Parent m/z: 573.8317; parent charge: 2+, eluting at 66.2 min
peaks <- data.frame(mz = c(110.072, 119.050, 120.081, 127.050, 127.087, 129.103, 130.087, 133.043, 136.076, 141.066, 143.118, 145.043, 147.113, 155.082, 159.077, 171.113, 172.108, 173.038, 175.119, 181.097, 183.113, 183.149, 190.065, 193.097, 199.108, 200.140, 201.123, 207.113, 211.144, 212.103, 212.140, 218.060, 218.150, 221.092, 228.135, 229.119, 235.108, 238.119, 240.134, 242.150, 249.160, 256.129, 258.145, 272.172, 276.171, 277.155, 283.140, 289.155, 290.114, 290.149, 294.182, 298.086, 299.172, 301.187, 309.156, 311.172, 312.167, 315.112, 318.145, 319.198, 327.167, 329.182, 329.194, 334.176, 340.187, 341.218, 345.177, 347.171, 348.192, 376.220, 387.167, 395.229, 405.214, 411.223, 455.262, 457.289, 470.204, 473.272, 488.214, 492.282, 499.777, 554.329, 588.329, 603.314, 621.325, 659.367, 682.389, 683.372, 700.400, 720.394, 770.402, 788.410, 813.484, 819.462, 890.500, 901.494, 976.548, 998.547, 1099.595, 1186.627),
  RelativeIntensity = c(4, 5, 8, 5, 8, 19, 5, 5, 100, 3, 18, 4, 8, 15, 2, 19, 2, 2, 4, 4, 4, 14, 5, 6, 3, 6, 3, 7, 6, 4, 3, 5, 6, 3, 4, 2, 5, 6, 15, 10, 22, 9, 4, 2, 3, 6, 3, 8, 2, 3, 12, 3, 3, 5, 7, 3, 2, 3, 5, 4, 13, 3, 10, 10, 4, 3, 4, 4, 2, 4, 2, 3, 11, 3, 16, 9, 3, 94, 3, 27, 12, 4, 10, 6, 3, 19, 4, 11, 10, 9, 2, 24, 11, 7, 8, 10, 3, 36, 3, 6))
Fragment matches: 136.076 imm(Y) | 473.272 y5 | 129.103 y1-H2O | 171.113 b2 | 143.118 a2 | 455.262 y5-H2O | 327.167 internal PGTA | 683.372 y7-NH3 | 813.484 y8 | 405.214 internal YLQ | 334.176 b3 | 700.400 y7 | 256.129 internal PGT | 147.113 y1 | 200.140 y2-H2O | 238.119 internal PGT-H2O | 218.150 y2 | 130.087 y1-NH3 | 301.187 y3-H2O | 376.220 y4 | 682.389 y7-H2O | 319.198 y3 | 228.135 y5-H2O 2+ | 554.329 y6-H2O | 976.548 y9 | 341.218 internal LQV | 201.123 y2-NH3 | 348.192 internal AYL
Candidate: VAYLQVPGTAK
Match probability: 99%
Molecular formula: C53H87N13O15; Precursor mass error: +3.8 ppm; Explained intensity: 46%; Bonds covered: 8 of 10; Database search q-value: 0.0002; Protein: Calcium-activated chloride channel regulator 1 (Clca1, Q9D7Z6); Position in protein: 551-561; Organism: Mus musculus; Precursor neutral mass: 1145.649 Da; Residues whose order the peaks leave open: V1-A2, Q5-V6

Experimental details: Organism(s): Mus musculus. Conditions of this sample: strain: C57BL/6J; material: isolated lung alveolar type 2 cells; genotype: wild type (WT/CreERT). The enzyme used for digestion was trypsin. Measured on Q Exactive HF (HCD).